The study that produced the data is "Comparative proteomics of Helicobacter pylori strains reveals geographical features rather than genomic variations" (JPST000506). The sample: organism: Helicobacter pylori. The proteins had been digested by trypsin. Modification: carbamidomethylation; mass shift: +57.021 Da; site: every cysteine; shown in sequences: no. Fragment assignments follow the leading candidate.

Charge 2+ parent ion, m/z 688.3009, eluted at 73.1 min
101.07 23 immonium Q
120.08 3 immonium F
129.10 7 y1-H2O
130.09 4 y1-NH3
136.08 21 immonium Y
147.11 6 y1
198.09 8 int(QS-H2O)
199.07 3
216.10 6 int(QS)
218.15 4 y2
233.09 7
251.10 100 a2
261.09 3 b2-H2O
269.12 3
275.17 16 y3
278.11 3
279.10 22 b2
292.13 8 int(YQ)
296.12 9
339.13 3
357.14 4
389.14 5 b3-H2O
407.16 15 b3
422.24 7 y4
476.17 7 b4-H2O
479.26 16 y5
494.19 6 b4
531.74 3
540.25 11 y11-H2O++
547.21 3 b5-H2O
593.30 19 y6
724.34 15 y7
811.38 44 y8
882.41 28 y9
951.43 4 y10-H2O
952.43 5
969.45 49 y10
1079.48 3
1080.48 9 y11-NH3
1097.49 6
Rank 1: DYQSASMNGFGAK - high
Mods: none; Chemical formula: C58H86N16O21S; Cleavages seen: 11 of 12; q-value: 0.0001; Measured neutral mass: 1374.587 Da